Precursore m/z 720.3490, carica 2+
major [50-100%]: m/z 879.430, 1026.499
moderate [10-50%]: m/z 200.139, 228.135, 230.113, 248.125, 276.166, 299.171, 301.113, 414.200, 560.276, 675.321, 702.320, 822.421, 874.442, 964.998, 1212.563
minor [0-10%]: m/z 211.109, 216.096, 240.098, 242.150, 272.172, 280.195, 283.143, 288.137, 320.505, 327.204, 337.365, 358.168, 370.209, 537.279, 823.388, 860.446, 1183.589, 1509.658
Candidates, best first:
#1 LNE[+57.0215]FGGDISQFR (90%)
Mods: carbamidomethylation on E3; Calculated monoisotopic mass: 1438.6841 Da; Mass error: -0.4 ppm; Explained intensity: 61%; Neutral mass: 1438.683 Da; Order taken from the database: L1-N2, D7-I8, S9-R12
Fragment annotation:
| m/z | ion |
|---|---|
| 200.139 | a2 |
| 211.109 | b2-NH3 |
| 228.135 | b2 |
| 301.113 | int. NE[+57.0215] |
| 414.200 | b3 |
| 537.279 | y4 |
| 675.321 | b6 |
| 822.421 | y7 |
| 879.430 | y8 |
| 1026.499 | y9 |
| 1212.563 | y10 |

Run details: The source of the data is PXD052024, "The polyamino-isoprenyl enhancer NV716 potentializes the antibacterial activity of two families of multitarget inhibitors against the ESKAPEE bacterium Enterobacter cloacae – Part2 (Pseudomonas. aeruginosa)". Species: Pseudomonas aeruginosa BWHPSA046. Conditions of this sample: strain: PAO1; material: total cell lysate; extract: streptavidin enrichment of desthiobiotin-clicked proteins. Protein digestion was performed with trypsin. For these measurements the instrument was Q Exactive Plus. Multiply charged fragments may be listed at their singly charged m/z, since the data were charge-deconvoluted.